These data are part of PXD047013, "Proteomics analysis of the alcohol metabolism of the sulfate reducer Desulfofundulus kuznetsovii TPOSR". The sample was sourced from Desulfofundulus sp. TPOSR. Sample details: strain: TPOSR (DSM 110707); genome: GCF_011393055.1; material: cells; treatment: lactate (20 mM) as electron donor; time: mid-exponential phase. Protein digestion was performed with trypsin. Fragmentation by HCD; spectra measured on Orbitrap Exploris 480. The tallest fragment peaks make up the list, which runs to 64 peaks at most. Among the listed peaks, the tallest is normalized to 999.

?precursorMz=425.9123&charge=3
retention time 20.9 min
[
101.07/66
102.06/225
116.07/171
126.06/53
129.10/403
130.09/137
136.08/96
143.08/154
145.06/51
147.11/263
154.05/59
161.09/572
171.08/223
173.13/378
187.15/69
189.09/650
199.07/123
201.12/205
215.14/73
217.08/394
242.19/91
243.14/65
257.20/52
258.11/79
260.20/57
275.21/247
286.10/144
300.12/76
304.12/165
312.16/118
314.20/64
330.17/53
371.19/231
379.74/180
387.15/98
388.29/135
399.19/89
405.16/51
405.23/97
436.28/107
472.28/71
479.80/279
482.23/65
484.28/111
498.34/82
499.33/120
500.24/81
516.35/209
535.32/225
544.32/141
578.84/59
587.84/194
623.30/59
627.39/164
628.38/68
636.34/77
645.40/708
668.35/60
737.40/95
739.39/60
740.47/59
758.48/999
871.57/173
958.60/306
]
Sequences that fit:
  TSESILEQIKK [99%]
Cleavages seen: 10 of 10 | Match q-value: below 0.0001 | Observed mass: 1274.715 Da | Residues the ladder does not order: none
Annotation:
[
101.07/66 (immonium Q)
102.06/225 (immonium E)
116.07/171 (?)
126.06/53 (?)
129.10/403 (y1-18)
130.09/137 (y1-17)
136.08/96 (?)
143.08/154 (?)
145.06/51 (?)
147.11/263 (y1)
154.05/59 (?)
161.09/572 (a2)
171.08/223 (b2-18)
173.13/378 (internal SI-28)
187.15/69 (?)
189.09/650 (b2)
199.07/123 (internal SE-18)
201.12/205 (internal SI)
215.14/73 (?)
217.08/394 (internal SE)
242.19/91 (internal IK)
243.14/65 (?)
257.20/52 (y2-18)
258.11/79 (internal EQ)
260.20/57 (?)
275.21/247 (y2)
286.10/144 (internal SES-18)
300.12/76 (b3-18)
304.12/165 (internal SES)
312.16/118 (internal ESI-18)
314.20/64 (?)
330.17/53 (internal ESI)
371.19/231 (internal LEQ)
379.74/180 (y6^2)
387.15/98 (b4-18)
388.29/135 (y3)
399.19/89 (?)
405.16/51 (b4)
405.23/97 (?)
436.28/107 (y7^2)
472.28/71 (?)
479.80/279 (y8^2)
482.23/65 (?)
484.28/111 (internal ILEQ)
498.34/82 (y4-18)
499.33/120 (y4-17)
500.24/81 (b5-18)
516.35/209 (y4)
535.32/225 (y9-18^2)
544.32/141 (y9^2)
578.84/59 (y10-18^2)
587.84/194 (y10^2)
623.30/59 (?)
627.39/164 (y5-18)
628.38/68 (?)
636.34/77 (?)
645.40/708 (y5)
668.35/60 (?)
737.40/95 (?)
739.39/60 (?)
740.47/59 (y6-18)
758.48/999 (y6)
871.57/173 (y7)
958.60/306 (y8)
]